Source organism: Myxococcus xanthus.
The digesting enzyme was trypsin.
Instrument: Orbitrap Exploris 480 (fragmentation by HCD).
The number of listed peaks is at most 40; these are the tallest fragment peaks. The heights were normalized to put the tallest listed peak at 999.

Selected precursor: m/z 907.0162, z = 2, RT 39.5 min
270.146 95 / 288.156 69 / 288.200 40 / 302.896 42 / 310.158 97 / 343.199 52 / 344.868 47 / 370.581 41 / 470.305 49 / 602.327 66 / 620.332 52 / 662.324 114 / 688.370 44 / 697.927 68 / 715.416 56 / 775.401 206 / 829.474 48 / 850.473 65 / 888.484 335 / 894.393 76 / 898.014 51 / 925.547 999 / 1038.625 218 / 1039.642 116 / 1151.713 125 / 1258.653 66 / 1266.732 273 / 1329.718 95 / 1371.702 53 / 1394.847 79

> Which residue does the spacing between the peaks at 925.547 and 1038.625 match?
The two peaks differ by 113.078; this matches leucine or isoleucine (L/I), residue mass 113.084.

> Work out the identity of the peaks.
602.33 y5
715.42 y6 +L
925.55 y8 +PI
1038.63 y9 +L
1151.71 y10 +L
1266.73 y11 +D
1394.85 y12 +K
697.93 y12^2+
850.47 y15^2+ +SSM
288.16 b3 +ISS
662.32 b6 +MKD
775.40 b7 +L
888.48 b8 +L
270.15 b3-H2O
898.01 prec-H2O^2+

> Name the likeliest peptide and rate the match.
ISSMKDLLPILEQVAR, 99%

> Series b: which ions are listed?
b3, b6, b7 and b8.

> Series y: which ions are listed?
y5, y6, y8, y9, y10, y11, y12 and y15.

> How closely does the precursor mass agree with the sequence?
Using the theoretical m/z of 907.0162, one obtains an error of 0.0 ppm.

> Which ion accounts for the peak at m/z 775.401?
m/z 775.401 is identified as b7, representing the first 7 residues (ISSMKDL), charge 1+.